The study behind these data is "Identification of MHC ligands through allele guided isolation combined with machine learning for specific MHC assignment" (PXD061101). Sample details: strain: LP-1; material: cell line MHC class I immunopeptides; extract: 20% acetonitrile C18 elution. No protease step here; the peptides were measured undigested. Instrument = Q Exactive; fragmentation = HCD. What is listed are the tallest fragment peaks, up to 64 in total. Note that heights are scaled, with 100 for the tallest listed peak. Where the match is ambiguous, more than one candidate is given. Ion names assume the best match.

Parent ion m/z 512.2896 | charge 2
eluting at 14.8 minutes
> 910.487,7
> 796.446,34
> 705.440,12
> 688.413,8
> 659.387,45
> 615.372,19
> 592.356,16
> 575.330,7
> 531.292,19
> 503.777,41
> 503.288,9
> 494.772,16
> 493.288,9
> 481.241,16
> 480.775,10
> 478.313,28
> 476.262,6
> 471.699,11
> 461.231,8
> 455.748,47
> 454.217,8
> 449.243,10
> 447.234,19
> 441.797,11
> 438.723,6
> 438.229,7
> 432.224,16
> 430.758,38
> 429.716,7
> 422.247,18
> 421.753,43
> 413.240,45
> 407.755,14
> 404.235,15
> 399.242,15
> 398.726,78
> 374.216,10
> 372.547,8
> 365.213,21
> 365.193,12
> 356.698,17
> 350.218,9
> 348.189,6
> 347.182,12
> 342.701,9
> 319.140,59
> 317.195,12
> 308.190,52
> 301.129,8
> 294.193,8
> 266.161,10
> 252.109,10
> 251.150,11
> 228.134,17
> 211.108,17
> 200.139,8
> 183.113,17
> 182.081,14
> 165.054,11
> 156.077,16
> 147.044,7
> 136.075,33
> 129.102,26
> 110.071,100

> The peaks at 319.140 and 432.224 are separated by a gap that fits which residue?
With a residue mass of 113.084, leucine or isoleucine (L/I) matches the gap of 113.084.

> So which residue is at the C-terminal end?
Tyrosine (Y).

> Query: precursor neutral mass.
Mass (neutral) 1022.565 Da, computed as (m/z − 1.00728) × 2.

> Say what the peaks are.
immonium H	110.071
y6^2+	398.726
y2	319.140
y7^2+	455.748
b7-17^2+	413.240
y5	659.387
b7^2+	421.753
prec-17^2+	503.777
y6	796.446
immonium Y	136.075
HKVL internal	478.313
y4	531.292
y7-17^2+	447.234
b2	228.134
b2-17	211.108
y3	432.224
b5	592.356
y1	182.081
b6	705.440
b3	365.193
b3-18	347.182
LH internal	251.150
NH internal	252.109
HK internal	266.161
prec-18^2+	503.288
b4	493.288
VLH internal	350.218
y2-18	301.129
a2	200.139
b6-17	688.413
b5-17	575.330
y7	910.487
b4-17	476.262

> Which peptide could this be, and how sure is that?
LNHKVLHY
Reliability: 0.99
Competing matches: none

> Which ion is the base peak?
The ion immonium H gives the peak at m/z 110.071; it corresponds to the immonium ion of histidine.

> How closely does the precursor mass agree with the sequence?
Expected m/z 512.2904; deviation -1.5 ppm.

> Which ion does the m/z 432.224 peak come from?
The m/z 432.224 peak is y3, meaning the last 3 residues (LHY), charge 1+.

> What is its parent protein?
Engulfment and cell motility protein 2 (ELMO2, Q96JJ3), residues 574 to 581.